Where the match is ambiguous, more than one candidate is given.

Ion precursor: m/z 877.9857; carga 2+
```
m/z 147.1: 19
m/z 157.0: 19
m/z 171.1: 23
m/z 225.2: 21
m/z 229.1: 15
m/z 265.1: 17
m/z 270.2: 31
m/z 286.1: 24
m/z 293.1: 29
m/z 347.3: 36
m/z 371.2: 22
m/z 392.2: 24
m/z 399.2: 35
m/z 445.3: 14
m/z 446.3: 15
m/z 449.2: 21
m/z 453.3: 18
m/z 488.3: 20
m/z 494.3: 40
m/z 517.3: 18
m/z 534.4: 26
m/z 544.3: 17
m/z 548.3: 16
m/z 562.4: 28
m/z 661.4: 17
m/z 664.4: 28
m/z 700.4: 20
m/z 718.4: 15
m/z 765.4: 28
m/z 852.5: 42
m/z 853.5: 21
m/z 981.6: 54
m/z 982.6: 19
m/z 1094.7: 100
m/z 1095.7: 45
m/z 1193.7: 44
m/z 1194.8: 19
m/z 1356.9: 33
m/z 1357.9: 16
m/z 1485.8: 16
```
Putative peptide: LGVEYVIESTGLFTVK
Match probability: 99%
Formula: C82H131N17O25
Theoretical neutral mass: 1753.9502 Da
Precursor error: +3.8 ppm
Matched intensity: 73%
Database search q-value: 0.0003
Order taken from the database: L1-G2, G11-L12, T14-V15
Fragment assignments:
147.1	y1
347.3	y3
494.3	y4
664.4	y6
765.4	y7
852.5	y8
981.6	y9
1094.7	y10
1193.7	y11
1356.9	y12
1485.8	y13
171.1	b2
270.2	b3
399.2	b4
562.4	b5
661.4	b6
229.1	y2-NH3
544.3	b5-H2O
371.2	a4
534.4	a5
853.5	y8 isotope
982.6	y9 isotope
1095.7	y10 isotope
1194.8	y11 isotope
1357.9	y12 isotope

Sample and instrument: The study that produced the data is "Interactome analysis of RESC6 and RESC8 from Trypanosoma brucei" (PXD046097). Species of origin: Trypanosoma brucei. Recorded for this sample: strain: procyclic form 29-13; material: mitochondrial extract; extract: streptavidin pulldown of biotinylated proteins; genotype: RESC6-TurboID, RESC14 RNAi. The peptides come from proteins digested with trypsin. Fragmentation by HCD; spectra measured on Orbitrap Fusion Lumos. MS2 resolution: low (0.5 m/z tolerance).